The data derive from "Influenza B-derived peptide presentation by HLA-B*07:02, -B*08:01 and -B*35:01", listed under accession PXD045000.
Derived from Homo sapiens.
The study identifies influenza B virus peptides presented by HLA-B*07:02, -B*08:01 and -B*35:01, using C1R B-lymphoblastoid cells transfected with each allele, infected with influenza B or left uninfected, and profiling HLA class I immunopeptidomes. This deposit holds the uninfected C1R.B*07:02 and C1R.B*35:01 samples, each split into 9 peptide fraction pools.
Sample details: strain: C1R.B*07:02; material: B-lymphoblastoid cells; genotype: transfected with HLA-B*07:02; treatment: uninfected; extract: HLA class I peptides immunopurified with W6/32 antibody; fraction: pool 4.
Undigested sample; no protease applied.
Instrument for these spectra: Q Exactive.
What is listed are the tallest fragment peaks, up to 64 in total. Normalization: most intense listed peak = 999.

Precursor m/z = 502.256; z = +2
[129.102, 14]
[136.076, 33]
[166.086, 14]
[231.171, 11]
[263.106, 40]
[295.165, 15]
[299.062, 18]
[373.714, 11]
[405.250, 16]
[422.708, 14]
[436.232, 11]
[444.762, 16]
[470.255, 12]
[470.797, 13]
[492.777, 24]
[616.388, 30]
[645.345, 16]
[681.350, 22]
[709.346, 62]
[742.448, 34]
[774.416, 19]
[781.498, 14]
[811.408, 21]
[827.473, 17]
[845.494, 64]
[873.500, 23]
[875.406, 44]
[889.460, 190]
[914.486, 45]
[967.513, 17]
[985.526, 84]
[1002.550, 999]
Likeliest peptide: KPAM[Oxidation]AGHYL
ID confidence: 0.90
Alternative assignments: none
Mods: oxidation on M4
Calculated mass: 1002.4957 Da
Matched intensity: 12%
Bonds covered: 2 of 8
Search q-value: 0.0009
Measured neutral mass: 1002.497 Da
Order taken from the database: P2-H7, Y8-L9
Peak annotations: {"295.165": "y_2+", "875.406": "y_8+", "709.346": "b_7+", "811.408": "y_8-CH4SO+", "645.345": "b_7-CH4SO+", "681.350": "a_7+", "470.255": "prec-CH4SO++", "136.076": "Imm-Y"}